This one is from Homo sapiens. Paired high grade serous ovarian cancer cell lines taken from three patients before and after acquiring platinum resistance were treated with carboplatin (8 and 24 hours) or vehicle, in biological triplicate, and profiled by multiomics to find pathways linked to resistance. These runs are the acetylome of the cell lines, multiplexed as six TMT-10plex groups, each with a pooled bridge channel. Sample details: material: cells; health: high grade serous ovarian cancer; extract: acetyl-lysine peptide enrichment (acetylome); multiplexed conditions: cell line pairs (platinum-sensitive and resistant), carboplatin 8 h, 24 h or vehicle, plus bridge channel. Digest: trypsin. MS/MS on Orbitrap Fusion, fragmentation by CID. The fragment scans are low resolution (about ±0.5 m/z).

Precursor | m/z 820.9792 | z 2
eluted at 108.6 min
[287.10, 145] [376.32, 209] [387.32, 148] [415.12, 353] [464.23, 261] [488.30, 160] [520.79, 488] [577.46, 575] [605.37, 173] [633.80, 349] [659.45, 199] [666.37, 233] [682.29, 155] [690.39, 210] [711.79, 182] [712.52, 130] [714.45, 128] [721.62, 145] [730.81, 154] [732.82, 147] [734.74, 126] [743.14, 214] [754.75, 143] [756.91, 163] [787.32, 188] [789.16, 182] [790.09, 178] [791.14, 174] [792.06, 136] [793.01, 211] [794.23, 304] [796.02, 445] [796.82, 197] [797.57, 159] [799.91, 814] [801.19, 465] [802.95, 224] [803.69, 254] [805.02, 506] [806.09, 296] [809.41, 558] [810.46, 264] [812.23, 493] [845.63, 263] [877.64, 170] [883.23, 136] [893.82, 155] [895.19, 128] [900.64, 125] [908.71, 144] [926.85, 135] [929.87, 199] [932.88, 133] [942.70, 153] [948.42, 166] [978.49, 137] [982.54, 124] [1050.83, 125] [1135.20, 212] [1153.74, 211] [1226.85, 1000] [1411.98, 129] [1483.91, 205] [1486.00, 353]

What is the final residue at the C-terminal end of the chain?
Arginine (R).

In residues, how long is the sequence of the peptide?
Residue count: 12.

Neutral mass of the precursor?
Taking the proton mass 1.00728 off the m/z and then multiplying by 2 gives 1639.944 Da.

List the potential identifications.
  [+229.1629]-GQPFHMLLLLSR - 0.99

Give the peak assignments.
488.30 y4 | 714.45 y6 | 845.63 y7 | 982.54 y8 | 1226.85 y10 | 287.10 b1 | 415.12 b2 | 659.45 b4 | 520.79 b7^2 | 1153.74 b8 | 577.46 b8^2 | 633.80 b9^2 | 387.32 a2 | 812.23 parent-H2O^2

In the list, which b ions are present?
b1, b2, b4, b7, b8 and b9.

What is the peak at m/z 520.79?
The peak at m/z 520.79 belongs to b7^2, i.e. the first 7 residues (GQPFHML), charge 2+.

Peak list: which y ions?
y4, y6, y7, y8 and y10.